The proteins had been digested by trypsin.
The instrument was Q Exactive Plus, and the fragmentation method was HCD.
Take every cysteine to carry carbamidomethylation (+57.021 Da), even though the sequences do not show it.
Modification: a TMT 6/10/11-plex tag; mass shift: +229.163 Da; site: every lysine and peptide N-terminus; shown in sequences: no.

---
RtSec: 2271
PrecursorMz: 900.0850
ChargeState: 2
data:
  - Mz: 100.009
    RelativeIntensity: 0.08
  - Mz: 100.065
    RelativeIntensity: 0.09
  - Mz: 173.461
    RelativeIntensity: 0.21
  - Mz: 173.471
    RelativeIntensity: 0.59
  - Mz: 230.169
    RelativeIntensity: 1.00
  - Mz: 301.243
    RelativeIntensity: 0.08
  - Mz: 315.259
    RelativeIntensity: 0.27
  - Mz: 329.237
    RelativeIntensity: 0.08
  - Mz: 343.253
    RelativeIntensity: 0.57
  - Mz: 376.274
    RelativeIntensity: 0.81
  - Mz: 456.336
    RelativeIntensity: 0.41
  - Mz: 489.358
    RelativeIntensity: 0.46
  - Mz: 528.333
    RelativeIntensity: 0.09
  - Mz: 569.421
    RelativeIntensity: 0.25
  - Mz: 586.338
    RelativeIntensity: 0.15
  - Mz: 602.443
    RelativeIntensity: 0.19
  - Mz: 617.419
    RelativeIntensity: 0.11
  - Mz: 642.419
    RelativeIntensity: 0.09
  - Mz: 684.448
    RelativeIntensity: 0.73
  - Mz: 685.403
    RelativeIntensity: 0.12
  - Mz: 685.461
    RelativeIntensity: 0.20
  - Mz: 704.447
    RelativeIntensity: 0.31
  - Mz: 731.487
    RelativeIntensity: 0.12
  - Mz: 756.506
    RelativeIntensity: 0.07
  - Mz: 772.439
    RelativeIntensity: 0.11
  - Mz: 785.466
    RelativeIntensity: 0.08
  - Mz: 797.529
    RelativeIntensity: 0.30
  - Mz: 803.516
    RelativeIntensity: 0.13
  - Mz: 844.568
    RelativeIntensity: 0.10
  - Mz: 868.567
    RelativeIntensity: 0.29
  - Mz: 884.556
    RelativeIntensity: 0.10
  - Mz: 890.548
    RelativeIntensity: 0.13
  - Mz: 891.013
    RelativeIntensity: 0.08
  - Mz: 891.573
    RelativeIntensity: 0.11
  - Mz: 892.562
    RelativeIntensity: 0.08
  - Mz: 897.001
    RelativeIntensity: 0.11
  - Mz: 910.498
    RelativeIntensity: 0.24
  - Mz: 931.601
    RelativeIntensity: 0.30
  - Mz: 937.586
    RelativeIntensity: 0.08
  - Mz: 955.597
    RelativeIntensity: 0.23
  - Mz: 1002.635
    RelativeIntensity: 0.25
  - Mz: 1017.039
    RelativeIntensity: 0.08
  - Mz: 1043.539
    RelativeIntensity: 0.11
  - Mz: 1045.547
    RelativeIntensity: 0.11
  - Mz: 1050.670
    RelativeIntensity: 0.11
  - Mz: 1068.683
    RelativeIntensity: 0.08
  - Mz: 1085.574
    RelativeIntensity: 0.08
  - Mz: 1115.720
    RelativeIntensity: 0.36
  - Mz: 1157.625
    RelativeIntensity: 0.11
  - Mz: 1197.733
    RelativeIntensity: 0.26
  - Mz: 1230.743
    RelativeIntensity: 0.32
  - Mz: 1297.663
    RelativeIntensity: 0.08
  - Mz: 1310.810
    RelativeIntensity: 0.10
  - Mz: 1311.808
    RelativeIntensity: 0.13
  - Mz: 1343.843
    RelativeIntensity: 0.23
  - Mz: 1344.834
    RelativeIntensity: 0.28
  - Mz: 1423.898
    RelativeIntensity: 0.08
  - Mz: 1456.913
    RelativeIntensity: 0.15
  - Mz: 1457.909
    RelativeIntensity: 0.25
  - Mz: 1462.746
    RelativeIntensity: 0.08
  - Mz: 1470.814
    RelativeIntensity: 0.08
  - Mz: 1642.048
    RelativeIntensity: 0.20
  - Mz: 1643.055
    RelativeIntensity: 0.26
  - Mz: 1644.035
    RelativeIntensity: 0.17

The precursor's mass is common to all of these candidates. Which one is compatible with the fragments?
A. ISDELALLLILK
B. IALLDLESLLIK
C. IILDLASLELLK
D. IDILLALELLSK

IILDLASLELLK (C). Matched b and y ions per candidate: 8 for A, 10 for B, 21 for C and 10 for D.

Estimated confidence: 0.99
Ion assignments: y1 376.274, y2 489.358, y3 602.443, y4 731.487, y5 844.568, y6 931.601, y7 1002.635, y8 1115.720, y9 1230.743, y11 1456.913, b1 343.253, b2 456.336, b3 569.421, b4 684.448, b5 797.529, b6 868.567, b7 955.597, b8 1068.683, b9 1197.733, b10 1310.810, b11 1423.898, b7-H2O 937.586, b8-H2O 1050.670, a1 315.259, precursor-NH3++ 891.573, intact tag 230.169, b10 M+1 1311.808, y11 M+1 1457.909